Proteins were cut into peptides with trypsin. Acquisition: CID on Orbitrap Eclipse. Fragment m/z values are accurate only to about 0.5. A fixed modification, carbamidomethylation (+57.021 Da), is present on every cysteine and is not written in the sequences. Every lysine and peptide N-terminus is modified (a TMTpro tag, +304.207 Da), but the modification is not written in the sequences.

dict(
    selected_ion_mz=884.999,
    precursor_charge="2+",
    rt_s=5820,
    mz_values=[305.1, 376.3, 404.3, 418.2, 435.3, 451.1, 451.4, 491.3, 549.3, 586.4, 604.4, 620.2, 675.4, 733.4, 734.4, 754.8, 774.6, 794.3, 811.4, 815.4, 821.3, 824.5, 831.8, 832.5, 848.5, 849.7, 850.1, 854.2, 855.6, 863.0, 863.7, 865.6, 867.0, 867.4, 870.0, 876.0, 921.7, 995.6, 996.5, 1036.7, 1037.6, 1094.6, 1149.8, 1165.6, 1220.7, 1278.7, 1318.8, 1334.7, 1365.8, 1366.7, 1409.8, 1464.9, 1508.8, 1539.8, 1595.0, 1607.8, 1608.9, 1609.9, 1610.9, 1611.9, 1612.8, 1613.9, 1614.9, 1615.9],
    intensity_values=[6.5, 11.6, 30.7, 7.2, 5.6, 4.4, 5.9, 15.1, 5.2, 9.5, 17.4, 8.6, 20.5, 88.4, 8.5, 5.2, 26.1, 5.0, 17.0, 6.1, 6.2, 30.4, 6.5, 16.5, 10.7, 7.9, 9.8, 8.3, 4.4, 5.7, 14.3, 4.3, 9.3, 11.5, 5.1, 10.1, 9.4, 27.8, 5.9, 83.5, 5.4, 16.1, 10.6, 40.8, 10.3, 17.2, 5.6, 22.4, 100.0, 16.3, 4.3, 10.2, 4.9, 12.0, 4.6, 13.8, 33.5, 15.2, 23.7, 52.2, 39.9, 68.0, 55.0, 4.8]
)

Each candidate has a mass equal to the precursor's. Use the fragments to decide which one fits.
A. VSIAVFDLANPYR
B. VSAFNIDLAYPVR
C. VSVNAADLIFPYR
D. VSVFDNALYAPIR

Choose A, VSIAVFDLANPYR. Matched b and y ions per candidate: 21 for A, 6 for B, 7 for C and 6 for D.

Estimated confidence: 0.99
Fragment ions:
1365.8 y12
733.4 y6
1036.7 b7
1165.6 y10
404.3 b1
995.6 y8
774.6 b5
1334.7 b10
675.4 b4
604.4 b3
1278.7 y11
1366.7 y12 isotope
1094.6 y9
491.3 b2
376.3 a1
848.5 y7
1149.8 b8
1220.7 b9
876.0 precursor-H2O++
586.4 b3-H2O
921.7 b6
620.2 y5
734.4 y6 isotope
418.2 y3-NH3
996.5 y8 isotope
435.3 y3
1037.6 b7 isotope
549.3 y4
1595.0 b12